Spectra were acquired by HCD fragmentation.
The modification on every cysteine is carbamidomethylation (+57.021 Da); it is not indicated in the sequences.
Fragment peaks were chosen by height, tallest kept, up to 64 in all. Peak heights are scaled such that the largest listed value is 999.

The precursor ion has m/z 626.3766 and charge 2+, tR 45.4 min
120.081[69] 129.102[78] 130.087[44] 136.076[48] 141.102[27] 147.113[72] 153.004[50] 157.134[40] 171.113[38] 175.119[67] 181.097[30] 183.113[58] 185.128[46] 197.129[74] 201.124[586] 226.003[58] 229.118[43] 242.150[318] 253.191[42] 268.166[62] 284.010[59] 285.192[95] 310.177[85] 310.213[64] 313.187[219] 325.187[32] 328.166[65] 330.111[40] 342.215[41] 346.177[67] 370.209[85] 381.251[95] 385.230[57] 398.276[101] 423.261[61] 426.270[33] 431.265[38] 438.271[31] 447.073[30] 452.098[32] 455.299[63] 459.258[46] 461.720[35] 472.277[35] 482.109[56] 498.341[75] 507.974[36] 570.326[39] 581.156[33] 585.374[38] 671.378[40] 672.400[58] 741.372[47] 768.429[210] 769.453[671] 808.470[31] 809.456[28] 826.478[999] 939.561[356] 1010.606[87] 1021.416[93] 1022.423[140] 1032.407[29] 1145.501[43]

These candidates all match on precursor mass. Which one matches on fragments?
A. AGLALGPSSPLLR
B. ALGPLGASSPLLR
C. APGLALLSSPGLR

A (AGLALGPSSPLLR). Matched b and y fragment ions: 12 for A, 7 for B and 1 for C.

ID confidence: confident
Assignments: y8 (826.478) | y7 (769.453) | y9 (939.561) | b3 (242.150) | b4 (313.187) | a5 (398.276) | a4 (285.192) | y10 (1010.606) | y4 (498.341) | y1 (175.119) | LGP internal (268.166) | y6 (672.400) | y7^2+ (385.230) | LA internal (185.128) | LA-CO internal (157.134) | y5 (585.374) | GL internal (171.113) | b5 (426.270) | y8-H2O (808.470) | y8-NH3 (809.456)